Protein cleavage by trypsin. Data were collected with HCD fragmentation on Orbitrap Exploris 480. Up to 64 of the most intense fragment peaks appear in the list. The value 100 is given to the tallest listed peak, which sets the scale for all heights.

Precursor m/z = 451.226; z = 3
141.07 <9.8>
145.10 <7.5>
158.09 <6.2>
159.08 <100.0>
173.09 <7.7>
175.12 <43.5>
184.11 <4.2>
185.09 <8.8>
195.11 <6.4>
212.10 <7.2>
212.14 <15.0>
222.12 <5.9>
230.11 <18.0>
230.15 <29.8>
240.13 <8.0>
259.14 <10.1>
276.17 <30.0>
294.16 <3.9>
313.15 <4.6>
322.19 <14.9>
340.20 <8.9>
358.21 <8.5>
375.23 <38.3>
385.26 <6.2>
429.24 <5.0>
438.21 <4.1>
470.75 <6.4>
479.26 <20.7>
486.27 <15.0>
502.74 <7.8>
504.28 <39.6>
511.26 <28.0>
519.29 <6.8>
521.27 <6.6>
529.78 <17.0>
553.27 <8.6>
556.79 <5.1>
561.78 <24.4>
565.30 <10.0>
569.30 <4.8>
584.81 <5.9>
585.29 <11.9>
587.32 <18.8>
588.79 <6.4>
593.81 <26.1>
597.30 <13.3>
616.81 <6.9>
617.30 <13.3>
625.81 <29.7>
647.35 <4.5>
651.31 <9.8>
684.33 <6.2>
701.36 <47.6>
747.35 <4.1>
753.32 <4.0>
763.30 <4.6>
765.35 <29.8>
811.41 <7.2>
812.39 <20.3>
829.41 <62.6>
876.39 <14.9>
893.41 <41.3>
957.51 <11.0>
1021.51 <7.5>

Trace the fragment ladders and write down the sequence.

The 3+ precursor ion, m/z 451.226, has neutral mass 1350.656 Da.

y ions, from the C-terminus, starting at water plus a proton (19.018):
y1 175.12: +156.10 = R
y2 276.17: +101.05 = T
y3 375.23: +99.06 = V
y4 504.28: +129.05 = E
y5 651.31: +147.03 = M(+15.99)
y6 765.35: +114.04 = N
y7 893.41: +128.06 = Q
y8 1021.51: +128.10 = K
From the last y ion to the intact peptide (MH+): 330.15 = a gap (residues unknown)

Beginning at a proton (1.007), read the b ions from the N-terminus:
b2 159.08: +158.07 = a mass that would fit A + S, or G + T
b3 230.11: +71.03 = A
b? 587.32: +357.21 = a gap (residues unknown)
b? 701.36: +114.04 = N

Joining the ladders at b 230.11 and y 1021.51: 101.05 = T

What the steps support is (158.07 Da)ATKQNM[+15.9949]EVTR; they leave the rest open.

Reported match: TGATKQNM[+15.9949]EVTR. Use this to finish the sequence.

- TG: calculated 158.069, observed 158.07
Peptide mass: 1350.656 Da (calculated).

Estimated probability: 99%
Ions assigned: 141.07 [b2-H2O], 145.10 [internal AT-CO], 158.09 [y1-NH3], 159.08 [b2], 173.09 [internal AT], 175.12 [y1], 212.10 [b3-H2O], 212.14 [internal TK-H2O], 230.11 [b3], 230.15 [internal TK], 259.14 [y2-NH3], 276.17 [y2], 294.16 [b6^2], 313.15 [b4-H2O], 358.21 [y3-NH3], 375.23 [y3], 429.24 [internal ATKQ], 438.21 [y7-H2O^2], 479.26 [y8-CH4SO^2], 486.27 [y4-H2O], 502.74 [y8-NH3^2], 504.28 [y4], 511.26 [y8^2], 529.78 [y9-CH4SO^2], 553.27 [y9-NH3^2], 561.78 [y9^2], 565.30 [y10-CH4SO^2], 569.30 [b6-H2O], 587.32 [b6], 588.79 [y10-NH3^2], 593.81 [y11-CH4SO^2], 597.30 [y10^2], 616.81 [y11-H2O^2], 617.30 [y11-NH3^2], 625.81 [y11^2], 651.31 [y5], 684.33 [b7-NH3], 701.36 [b7], 747.35 [y6-H2O], 765.35 [y6], 829.41 [y7-CH4SO], 876.39 [y7-NH3], 893.41 [y7], 957.51 [y8-CH4SO], 1021.51 [y8]